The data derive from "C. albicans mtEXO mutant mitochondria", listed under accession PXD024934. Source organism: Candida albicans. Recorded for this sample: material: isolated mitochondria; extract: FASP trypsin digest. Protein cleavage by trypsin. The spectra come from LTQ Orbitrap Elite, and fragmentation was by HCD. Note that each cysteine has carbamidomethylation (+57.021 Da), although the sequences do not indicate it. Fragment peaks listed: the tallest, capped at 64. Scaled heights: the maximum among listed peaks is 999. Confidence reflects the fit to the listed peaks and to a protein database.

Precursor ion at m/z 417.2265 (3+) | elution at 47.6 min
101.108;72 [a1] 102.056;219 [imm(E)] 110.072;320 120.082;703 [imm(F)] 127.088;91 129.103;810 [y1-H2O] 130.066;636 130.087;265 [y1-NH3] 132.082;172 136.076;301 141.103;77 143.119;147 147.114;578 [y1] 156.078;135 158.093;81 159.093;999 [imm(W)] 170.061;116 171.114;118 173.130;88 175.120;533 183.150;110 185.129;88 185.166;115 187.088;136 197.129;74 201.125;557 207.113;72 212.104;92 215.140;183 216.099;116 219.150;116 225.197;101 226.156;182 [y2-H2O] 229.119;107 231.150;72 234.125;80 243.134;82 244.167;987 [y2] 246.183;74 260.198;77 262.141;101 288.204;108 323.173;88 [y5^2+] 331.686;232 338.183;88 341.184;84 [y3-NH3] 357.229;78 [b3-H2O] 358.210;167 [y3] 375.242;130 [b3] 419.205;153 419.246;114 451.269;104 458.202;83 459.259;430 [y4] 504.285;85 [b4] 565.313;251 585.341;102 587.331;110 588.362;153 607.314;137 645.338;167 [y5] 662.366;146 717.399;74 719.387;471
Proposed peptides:
#1 KFVETWTNPK	99%
Chemical formula: C59H88N14O16
Theoretical neutral mass: 1248.6503 Da
Precursor mass error: +5.9 ppm
Backbone bonds with an ion: 7 of 9
Protein: Carnitine O-acetyltransferase, mitochondrial (CAT2, Q5AMQ5)
Probably mixed in: IGPNLYR [z=2] - b2 171.114, y1 175.120, y2 338.183, y3 451.269, y4 565.313, y5 662.366, y6 719.387